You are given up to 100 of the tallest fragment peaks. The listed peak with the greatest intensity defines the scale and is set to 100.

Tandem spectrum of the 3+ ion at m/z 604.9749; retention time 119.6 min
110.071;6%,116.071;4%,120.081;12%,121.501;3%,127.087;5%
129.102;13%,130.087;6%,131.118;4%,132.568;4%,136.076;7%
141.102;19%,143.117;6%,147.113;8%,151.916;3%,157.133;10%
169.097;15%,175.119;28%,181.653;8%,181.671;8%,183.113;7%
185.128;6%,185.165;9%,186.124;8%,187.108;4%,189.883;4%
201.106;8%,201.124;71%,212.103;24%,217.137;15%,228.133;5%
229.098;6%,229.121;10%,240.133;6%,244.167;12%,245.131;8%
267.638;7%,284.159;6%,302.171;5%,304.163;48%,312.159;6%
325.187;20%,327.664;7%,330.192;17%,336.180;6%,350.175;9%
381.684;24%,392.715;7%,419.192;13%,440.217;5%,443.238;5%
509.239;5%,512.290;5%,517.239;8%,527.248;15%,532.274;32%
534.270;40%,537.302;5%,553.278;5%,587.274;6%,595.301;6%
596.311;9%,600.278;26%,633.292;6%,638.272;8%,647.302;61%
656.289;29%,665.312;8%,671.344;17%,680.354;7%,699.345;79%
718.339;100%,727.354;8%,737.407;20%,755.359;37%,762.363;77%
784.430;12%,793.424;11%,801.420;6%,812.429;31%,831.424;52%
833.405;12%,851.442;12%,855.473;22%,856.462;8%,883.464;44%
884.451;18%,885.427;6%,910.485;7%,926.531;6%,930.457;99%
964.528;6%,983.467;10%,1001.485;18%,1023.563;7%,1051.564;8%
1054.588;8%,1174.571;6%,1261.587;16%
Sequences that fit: {"ERGEQVIAPAPMPFDR": "99%"}
Elemental formula: C79H125N23O24S | Monoisotopic mass: 1811.8989 Da | Cleavages seen: 10 of 15 | Protein: Chromosome partition protein Smc (smc, P9WGF3) | Residues: 965-980 | Organism: Mycobacterium tuberculosis | Observed mass: 1811.903 Da | Order not shown by the fragments: E1-E4, P13-D15
Annotation: 120.08 -> F immonium | 175.12 -> y1 | 240.13 -> internal-APA | 267.64 -> y4^2 | 350.18 -> b6^2 | 381.68 -> y6^2 | 517.24 -> y4-NH3 | 534.27 -> y4 | 600.28 -> b5 | 647.30 -> y5-H2O | 665.31 -> y5 | 671.34 -> y12^2 | 699.35 -> b6 | 727.35 -> y13-NH3^2 | 762.36 -> y6 | 784.43 -> a7 | 812.43 -> b7 | 833.41 -> y7 | 855.47 -> a8 | 883.46 -> b8 | 930.46 -> y8 | 983.47 -> y9-H2O | 1001.49 -> y9 | 1023.56 -> a10 | 1051.56 -> b10
Another precursor seems to contribute: DIPNISDEVLADLDER (3+), giving 229.12 -> b2 | 304.16 -> y2 | 419.19 -> y3 | 440.22 -> b4 | 532.27 -> y4 | 718.34 -> y6 | 755.36 -> b7 | 831.42 -> y7 | 1261.59 -> y11

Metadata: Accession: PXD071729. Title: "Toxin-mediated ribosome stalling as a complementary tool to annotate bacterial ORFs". Species: Mycobacterium tuberculosis H37Rv. Cultures induced with anhydrotetracycline 36 h, labelled with azidohomoalanine 12 h; newly synthesized proteins captured on alkyne click-chemistry resin, on-column trypsin digestion; label-free LC-MS/MS on Orbitrap Eclipse. The digesting enzyme was trypsin. Instrument of acquisition: Orbitrap Eclipse.